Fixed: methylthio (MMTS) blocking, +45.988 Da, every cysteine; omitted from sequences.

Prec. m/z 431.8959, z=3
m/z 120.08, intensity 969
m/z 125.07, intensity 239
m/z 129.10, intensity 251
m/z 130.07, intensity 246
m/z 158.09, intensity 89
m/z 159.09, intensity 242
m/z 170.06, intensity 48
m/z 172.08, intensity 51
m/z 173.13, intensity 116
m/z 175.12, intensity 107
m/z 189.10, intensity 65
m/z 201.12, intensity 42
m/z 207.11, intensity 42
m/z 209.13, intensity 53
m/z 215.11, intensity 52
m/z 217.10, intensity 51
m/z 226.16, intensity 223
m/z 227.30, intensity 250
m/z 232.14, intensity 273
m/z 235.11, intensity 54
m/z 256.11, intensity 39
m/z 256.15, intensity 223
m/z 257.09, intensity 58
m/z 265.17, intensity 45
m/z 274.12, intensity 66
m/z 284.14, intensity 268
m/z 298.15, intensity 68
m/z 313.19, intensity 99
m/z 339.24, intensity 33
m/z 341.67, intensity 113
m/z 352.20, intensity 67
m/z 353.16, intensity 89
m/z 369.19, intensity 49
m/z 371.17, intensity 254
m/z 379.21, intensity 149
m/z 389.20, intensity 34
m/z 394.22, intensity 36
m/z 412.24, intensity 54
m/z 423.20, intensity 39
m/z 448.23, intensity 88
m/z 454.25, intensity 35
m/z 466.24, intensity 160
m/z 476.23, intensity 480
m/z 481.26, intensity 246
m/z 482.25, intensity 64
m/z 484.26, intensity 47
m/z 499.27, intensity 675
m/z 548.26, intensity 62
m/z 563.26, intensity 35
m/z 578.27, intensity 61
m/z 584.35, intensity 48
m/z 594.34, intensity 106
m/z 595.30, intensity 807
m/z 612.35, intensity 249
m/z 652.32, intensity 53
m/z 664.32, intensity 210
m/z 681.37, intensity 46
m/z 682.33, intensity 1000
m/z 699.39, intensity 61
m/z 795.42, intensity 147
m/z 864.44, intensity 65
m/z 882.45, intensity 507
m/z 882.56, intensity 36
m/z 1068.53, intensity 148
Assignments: [(175.12, "y1"), (232.14, "y2"), (379.21, "y3"), (448.23, "y4"), (595.30, "y5"), (298.15, "y5^2"), (682.33, "y6"), (341.67, "y6^2"), (795.42, "y7"), (882.45, "y8"), (1068.53, "y9"), (389.20, "y10^3"), (226.16, "b2"), (412.24, "b3"), (499.27, "b4"), (612.35, "b5"), (699.39, "b6"), (158.09, "y1-NH3"), (215.11, "y2-NH3"), (578.27, "y5-NH3"), (664.32, "y6-H2O"), (864.44, "y8-H2O"), (209.13, "b2-NH3"), (394.22, "b3-H2O"), (481.26, "b4-H2O"), (594.34, "b5-H2O"), (681.37, "b6-H2O"), (584.35, "a5"), (173.13, "internal SL-CO"), (189.10, "internal FS(-h2o)-CO"), (201.12, "internal SL"), (207.11, "internal SF-CO"), (217.10, "internal FS(-h2o)"), (235.11, "internal SF"), (256.11, "internal WS-H2O"), (256.15, "internal PW-CO"), (274.12, "internal WS"), (284.14, "internal PW"), (353.16, "internal PWS-H2O"), (371.17, "internal PWS"), (484.26, "internal PWSL"), (120.08, "Imm-F"), (159.09, "Imm-W")]
Call: KPWSLSFS(-h2o)FGR
Confidence: moderate

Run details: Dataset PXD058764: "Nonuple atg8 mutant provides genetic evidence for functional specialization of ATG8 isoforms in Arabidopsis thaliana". Organism: Arabidopsis thaliana. Experimental condition: strain: Col-0; material: seedlings, 7-day-old; extract: streptavidin pull-down of biotinylated proteins, on-bead trypsin digest. Enzymatic digestion was performed using trypsin. Fragmentation was carried out by HCD, with Orbitrap Exploris 480 as the instrument.